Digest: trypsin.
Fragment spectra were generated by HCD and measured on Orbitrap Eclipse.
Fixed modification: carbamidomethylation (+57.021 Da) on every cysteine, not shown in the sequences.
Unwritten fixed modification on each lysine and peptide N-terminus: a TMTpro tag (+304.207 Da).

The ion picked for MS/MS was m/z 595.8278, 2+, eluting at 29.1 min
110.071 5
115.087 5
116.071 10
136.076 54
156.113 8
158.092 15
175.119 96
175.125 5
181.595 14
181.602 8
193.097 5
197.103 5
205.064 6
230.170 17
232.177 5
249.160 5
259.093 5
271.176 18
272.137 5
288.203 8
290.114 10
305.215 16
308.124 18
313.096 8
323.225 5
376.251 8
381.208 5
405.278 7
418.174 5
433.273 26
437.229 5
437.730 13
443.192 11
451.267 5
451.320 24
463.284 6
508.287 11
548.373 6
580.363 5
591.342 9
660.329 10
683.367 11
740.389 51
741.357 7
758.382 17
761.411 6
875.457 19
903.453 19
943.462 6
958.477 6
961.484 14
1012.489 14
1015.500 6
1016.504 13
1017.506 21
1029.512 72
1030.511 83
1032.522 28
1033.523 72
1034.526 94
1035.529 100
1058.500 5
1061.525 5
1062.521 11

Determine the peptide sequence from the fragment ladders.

The precursor has m/z 595.8278 and charge 2+, which gives a neutral mass of 1189.641 Da.

In the y series, reading runs from the C-terminus and begins at water plus a proton (19.018):
y1 175.119: +156.101 = R
y2 288.203: +113.084 = L/I
y3 451.267: +163.064 = Y
y4 508.287: +57.020 = G
y6 758.382: +250.095 = tentatively S + Y, order unknown
Remaining mass between the last y ion and MH+: 432.27 = Q with the terminal +304.21

b-ion series, N-terminus onward, starting at 1.007 (a proton):
b1 433.273: +432.266 = Q with the terminal +304.21
b3 683.367: +250.094 = tentatively S + Y, order unknown
b4 740.389: +57.022 = G
b5 903.453: +163.064 = Y
From the end of the b ladder to the whole peptide (MH+, less water): 269.18 = tentatively L/I + R, order unknown

From these steps alone: Q(250.094 Da)GYLR. L stands for leucine or isoleucine, which have the same mass.

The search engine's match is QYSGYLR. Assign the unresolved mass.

250.094 = YS (calculated 250.095)
The peptide's calculated mass is 1189.642 Da.

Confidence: 0.98
Identified fragments: 136.076: immonium Y, 158.092: y1-NH3, 175.119: y1, 271.176: y2-NH3, 288.203: y2, 290.114: int(YSG-H2O), 305.215: tag ion, 308.124: int(YSG), 405.278: a1, 433.273: b1, 451.267: y3, 508.287: y4, 683.367: b3, 740.389: b4, 741.357: y6-NH3, 758.382: y6, 875.457: a5, 903.453: b5